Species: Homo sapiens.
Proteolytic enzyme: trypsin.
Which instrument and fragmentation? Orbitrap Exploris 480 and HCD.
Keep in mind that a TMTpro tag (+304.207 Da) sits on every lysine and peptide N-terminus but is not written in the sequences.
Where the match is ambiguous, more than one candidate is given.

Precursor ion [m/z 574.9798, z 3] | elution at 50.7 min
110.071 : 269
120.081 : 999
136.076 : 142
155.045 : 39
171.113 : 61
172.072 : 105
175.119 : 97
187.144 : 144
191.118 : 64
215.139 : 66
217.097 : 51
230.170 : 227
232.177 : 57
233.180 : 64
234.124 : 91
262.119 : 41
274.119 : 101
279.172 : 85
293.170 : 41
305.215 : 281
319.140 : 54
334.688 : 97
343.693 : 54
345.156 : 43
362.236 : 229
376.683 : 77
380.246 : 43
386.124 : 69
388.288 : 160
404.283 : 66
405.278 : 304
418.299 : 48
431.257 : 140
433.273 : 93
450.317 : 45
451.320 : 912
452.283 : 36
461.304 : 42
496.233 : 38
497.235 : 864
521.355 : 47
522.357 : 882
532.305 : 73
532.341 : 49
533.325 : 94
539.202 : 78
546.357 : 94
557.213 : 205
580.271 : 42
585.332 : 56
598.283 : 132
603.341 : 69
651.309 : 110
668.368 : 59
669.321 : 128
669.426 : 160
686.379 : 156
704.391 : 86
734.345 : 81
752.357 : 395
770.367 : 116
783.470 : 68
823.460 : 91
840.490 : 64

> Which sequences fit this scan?
GC[+31.9898]TATLGNFAK
Match confidence: high
Runners-up: none found

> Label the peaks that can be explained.
- immonium F, 120.081
- int(LG), 171.113
- int(GN), 172.072
- int(TL-CO), 187.144
- int(TL), 215.139
- int(NF-CO), 234.124
- int(NF), 262.119
- cleaved tag, 305.215
- int(GNF), 319.140
- b1, 362.236
- y1, 451.320
- b2, 497.235
- y2, 522.357
- b3-H2O, 580.271
- b3, 598.283
- b4-H2O, 651.309
- b4, 669.321
- y3, 669.426
- b5-H2O, 752.357
- b5, 770.367
- y4, 783.470
- y5-NH3, 823.460
- y5, 840.490